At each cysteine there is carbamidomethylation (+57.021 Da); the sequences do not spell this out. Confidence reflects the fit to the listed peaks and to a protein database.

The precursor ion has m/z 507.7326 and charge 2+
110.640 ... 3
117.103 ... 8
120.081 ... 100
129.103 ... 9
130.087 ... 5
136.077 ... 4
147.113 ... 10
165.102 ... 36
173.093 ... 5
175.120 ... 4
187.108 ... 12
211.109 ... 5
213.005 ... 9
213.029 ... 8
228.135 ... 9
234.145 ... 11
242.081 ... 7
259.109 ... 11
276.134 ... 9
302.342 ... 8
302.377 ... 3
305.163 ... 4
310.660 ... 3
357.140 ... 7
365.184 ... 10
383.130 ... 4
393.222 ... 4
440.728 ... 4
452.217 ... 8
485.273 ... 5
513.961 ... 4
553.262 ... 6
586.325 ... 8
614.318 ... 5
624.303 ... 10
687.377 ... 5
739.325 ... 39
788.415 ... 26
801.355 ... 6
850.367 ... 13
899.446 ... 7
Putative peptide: FQDATSMSK
Estimated confidence: 0.99
Other contenders: none found
PTMs: none
Error: +1.8 ppm
Backbone bonds with an ion: 7 of 8
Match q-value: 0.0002
Neutral mass: 1013.451 Da
Peak labels:
mz,ion
147.113,y1
234.145,y2
365.184,y3
452.217,y4
553.262,y5
624.303,y6
739.325,y7
276.134,b2
129.103,y1-H2O
130.087,y1-NH3
850.367,y8-NH3
259.109,b2-NH3
173.093,int AT
120.081,immonium F

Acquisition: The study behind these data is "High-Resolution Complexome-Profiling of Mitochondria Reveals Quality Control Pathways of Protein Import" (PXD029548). Derived from Saccharomyces cerevisiae. Sample details: material: isolated mitochondria; extract: digitonin-solubilised protein complexes, blue native gel slice; fraction: gel slice 113. The digest was prepared with trypsin. MS used: Orbitrap Exploris 480.